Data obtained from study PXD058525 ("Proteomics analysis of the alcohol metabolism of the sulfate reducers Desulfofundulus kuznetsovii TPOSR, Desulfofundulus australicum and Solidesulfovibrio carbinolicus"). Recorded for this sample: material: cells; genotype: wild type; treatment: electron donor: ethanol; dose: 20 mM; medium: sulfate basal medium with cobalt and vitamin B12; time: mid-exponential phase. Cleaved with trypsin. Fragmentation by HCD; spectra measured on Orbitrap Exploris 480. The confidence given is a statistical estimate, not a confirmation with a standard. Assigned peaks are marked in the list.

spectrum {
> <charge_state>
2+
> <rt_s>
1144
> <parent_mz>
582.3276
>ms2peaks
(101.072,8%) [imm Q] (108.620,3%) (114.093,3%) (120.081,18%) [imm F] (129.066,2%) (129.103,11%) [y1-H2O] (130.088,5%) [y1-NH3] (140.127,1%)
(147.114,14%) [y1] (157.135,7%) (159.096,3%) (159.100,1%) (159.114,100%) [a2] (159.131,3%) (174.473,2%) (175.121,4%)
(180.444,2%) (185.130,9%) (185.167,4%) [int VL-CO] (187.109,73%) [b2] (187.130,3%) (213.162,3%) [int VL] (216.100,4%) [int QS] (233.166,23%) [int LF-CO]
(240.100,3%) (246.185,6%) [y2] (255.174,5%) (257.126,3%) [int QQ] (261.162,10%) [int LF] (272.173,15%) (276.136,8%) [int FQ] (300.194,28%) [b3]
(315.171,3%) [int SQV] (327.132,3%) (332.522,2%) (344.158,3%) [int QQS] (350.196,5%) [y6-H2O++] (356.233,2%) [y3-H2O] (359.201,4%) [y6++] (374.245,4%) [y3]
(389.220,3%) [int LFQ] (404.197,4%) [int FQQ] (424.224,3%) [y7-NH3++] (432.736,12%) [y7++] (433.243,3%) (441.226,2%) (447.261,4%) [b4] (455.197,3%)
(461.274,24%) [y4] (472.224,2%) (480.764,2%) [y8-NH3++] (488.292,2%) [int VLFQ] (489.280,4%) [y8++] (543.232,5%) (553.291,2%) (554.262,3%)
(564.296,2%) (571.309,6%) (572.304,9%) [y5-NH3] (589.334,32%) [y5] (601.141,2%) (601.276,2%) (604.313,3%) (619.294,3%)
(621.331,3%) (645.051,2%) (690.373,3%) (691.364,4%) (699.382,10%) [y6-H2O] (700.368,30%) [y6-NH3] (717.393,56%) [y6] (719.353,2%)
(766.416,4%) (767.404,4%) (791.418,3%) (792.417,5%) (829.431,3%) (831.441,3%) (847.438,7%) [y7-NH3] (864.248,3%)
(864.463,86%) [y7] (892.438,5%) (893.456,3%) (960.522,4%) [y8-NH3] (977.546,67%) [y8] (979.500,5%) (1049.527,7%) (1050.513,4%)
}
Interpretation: SVLFQQSQVK
Estimated probability: 99%
Modifications: none | Molecular formula: C52H86N14O16 | Error: +5.2 ppm | Share of listed intensity explained: 80%